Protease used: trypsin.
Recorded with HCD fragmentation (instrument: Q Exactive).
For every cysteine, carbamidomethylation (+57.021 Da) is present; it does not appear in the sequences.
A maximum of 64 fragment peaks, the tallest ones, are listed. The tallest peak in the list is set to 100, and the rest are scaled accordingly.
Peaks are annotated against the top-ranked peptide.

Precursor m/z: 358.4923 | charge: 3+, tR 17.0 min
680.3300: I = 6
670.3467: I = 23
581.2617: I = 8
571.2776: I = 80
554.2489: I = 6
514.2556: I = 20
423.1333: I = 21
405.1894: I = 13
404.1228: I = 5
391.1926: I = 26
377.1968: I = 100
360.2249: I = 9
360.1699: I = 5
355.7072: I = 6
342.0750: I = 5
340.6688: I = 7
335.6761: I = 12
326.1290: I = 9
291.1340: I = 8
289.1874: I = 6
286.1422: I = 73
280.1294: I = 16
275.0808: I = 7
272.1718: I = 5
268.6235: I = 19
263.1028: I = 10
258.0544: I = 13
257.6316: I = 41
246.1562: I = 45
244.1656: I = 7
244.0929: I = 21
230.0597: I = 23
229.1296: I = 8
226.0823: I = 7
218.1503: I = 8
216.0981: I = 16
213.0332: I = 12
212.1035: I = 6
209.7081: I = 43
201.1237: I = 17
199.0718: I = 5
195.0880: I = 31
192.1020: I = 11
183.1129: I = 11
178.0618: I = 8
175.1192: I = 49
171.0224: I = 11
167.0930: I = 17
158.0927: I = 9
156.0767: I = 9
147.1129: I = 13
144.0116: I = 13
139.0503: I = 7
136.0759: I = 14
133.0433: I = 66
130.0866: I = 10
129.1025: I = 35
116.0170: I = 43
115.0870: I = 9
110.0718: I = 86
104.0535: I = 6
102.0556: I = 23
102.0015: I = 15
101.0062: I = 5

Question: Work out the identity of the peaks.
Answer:
  175.12 y1 +R
  246.16 y2 +A
  377.20 y3 +M
  514.26 y4 +H
  257.63 y4++
  571.28 y5 +G
  286.14 y5++
  670.35 y6 +V
  335.68 y6++
  275.08 b2 +CN
  404.12 b3 +E
  158.09 y1-NH3
  229.13 y2-NH3
  360.17 y3-NH3
  554.25 y5-NH3
  391.19 y7-H2O++
  258.05 b2-NH3
  133.04 a1
  167.09 int. GH-CO
  195.09 int. GH
  216.10 int. NE-CO
  226.08 int. NE-H2O
  244.09 int. NE
  326.13 int. GHM
  102.06 Imm-E
  104.05 Imm-M
  110.07 Imm-H

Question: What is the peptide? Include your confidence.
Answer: CNEVGHMAR
Probability: 99%
Competing matches: none